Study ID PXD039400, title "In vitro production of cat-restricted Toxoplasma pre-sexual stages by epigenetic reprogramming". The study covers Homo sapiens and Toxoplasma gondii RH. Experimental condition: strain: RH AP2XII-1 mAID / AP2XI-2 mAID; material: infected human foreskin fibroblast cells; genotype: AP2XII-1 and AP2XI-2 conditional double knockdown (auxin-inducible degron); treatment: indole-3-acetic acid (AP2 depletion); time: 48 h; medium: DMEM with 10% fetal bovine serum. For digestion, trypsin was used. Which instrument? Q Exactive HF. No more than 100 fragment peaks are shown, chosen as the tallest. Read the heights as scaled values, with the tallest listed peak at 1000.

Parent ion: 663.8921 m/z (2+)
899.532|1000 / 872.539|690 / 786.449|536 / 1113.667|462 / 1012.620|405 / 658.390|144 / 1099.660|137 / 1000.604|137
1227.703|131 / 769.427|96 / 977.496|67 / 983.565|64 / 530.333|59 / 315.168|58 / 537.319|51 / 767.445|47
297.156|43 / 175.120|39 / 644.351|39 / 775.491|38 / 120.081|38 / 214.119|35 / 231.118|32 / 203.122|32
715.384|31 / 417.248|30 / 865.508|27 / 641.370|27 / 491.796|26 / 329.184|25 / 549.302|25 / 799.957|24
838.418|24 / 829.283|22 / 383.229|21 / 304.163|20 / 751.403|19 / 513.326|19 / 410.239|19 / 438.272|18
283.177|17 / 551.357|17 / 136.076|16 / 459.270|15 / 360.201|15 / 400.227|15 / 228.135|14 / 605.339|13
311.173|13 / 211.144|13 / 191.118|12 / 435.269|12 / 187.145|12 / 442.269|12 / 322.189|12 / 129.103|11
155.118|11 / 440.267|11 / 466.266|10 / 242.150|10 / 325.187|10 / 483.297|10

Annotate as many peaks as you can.
175.120 y1, 214.119 b2, 242.150 int LQ, 297.156 b3-H2O, 304.163 y2, 311.173 int NTL-H2O, 315.168 b3, 329.184 int NTL, 410.239 b4-H2O, 417.248 y3, 442.269 int NTLL, 483.297 int LLQQ, 530.333 y4, 641.370 y5-NH3, 658.390 y5, 769.427 y6-NH3, 786.449 y6, 899.532 y7, 1012.620 y8, 1113.667 y9, 1227.703 y10

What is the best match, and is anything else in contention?
* VNTLLQQLLER, 99%

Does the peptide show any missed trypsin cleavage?
Zero missed sites.

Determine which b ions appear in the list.
b2 and b3.

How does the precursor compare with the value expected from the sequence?
The deviation from the calculated m/z of 663.8906 is +2.2 ppm.